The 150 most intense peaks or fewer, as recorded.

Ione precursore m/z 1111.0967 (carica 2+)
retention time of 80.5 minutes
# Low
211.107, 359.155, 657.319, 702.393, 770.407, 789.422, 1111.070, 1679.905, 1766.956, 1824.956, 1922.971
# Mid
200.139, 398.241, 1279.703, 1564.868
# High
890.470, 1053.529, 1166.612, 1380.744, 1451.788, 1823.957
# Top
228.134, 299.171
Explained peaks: y7 (702.39), y8 +S (789.42), y9 +T (890.47), y10 +Y (1053.53), y11 +I (1166.61), y12 +L (1279.70), y13 +T (1380.74), y14 +A (1451.79), y15 +I (1564.87), y16 +D (1679.91), y17 +S (1766.96), y18 +G (1823.96), b2 +NL (228.13), b3 +A (299.17), b4 +V (398.24), b7 +GSD (657.32), b8 +I (770.41), b2-17 (211.11), a2 (200.14), int(VGSD) (359.16), y18 iso1 (1824.96)
Putative IDs:
  NLAVGSDIATLIYTSGSTGRPK | very strong
Chemical formula: C96H161N27O33
Theoretical neutral mass: 2220.1750 Da
Error: +1.7 ppm
Observed mass: 2220.179 Da

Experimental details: organism=Microbacterium sp. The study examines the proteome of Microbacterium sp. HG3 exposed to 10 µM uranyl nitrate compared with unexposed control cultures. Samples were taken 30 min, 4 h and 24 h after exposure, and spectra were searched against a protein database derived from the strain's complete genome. Digestion was done with trypsin. The data come from Q Exactive HF.